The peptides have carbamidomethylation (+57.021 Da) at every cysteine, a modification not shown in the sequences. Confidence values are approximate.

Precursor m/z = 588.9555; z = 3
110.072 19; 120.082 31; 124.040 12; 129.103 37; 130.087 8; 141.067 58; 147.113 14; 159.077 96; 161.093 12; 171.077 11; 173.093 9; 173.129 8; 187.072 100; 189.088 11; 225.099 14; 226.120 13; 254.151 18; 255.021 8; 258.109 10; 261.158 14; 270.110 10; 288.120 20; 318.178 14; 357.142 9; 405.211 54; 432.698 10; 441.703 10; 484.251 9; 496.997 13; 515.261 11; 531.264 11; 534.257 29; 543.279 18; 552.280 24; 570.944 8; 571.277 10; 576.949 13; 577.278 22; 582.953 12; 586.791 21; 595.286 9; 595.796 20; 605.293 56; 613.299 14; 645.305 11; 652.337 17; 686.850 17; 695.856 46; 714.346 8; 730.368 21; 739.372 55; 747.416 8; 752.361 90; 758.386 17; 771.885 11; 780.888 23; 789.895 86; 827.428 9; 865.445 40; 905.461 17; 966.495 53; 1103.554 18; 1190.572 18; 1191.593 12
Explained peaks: [(110.072, "immonium H"), (120.082, "immonium F"), (129.103, "y(1)-H2O"), (130.087, "y(1)-NH3"), (147.113, "y(1)"), (159.077, "a(2)"), (161.093, "internal-TS-CO"), (171.077, "internal-TS-H2O"), (187.072, "b(2)"), (189.088, "internal-TS"), (225.099, "internal-SH"), (261.158, "y(2)"), (270.110, "b(3)-H2O"), (288.120, "b(3)"), (318.178, "y(3)"), (357.142, "b(4)-H2O"), (405.211, "y(4)"), (441.703, "b(9)-H2O^2"), (534.257, "y(5)"), (543.279, "y(10)-H2O^2"), (552.280, "y(10)^2"), (582.953, "precursor-H2O^3"), (586.791, "y(11)-H2O^2"), (595.796, "y(11)^2"), (605.293, "y(6)"), (652.337, "y(12)^2"), (686.850, "y(13)-H2O^2"), (695.856, "y(13)^2"), (730.368, "y(14)-H2O^2"), (739.372, "y(14)^2"), (752.361, "y(7)"), (780.888, "y(15)-H2O^2"), (789.895, "y(15)^2"), (865.445, "y(8)"), (966.495, "y(9)"), (1103.554, "y(10)")]
Hits:
1. GETSSLSHTLFAESGNK [99%]
Theoretical neutral mass: 1763.8326 Da
Matched intensity: 75%
Taxon: Homo sapiens
Measured neutral mass: 1763.845 Da
Order not fixed by the main ion series: G1-E2

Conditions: The biological source of the sample is Homo sapiens. Method used for fragmentation: HCD.